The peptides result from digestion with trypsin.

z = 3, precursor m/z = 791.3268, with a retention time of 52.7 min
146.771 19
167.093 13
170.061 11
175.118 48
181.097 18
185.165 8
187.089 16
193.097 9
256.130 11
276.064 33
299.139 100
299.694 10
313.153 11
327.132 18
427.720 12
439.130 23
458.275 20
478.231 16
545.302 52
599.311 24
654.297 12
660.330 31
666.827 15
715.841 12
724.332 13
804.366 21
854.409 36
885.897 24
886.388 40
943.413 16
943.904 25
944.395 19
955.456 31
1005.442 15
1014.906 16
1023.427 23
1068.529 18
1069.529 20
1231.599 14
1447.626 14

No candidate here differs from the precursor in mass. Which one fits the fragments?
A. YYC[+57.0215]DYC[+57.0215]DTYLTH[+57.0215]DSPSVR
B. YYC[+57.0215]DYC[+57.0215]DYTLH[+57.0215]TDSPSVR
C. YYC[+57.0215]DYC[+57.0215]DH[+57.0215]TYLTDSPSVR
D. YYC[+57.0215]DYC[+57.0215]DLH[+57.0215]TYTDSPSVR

Selected: A, YYC[+57.0215]DYC[+57.0215]DTYLTH[+57.0215]DSPSVR. Ion types: b and y; matched: 16 for A, 14 for B, 11 for C and 11 for D.

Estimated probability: 0.90
Assignments:
a2+: 299.139
y5+: 545.302
y1+: 175.118
y7+: 854.409
int C[+57.0215]D: 276.064
y6+: 660.330
y8+: 955.456
y14++: 885.897
int YC[+57.0215]D: 439.130
y16++: 1023.427
y13++: 804.366
y9+ M+1: 1069.529
y4+: 458.275
b2+: 327.132
y9+: 1068.529
y8++: 478.231
y15++: 943.413
y16-NH3++: 1014.906
y11++: 666.827
y10+: 1231.599
y12++: 724.332
y12-NH3++: 715.841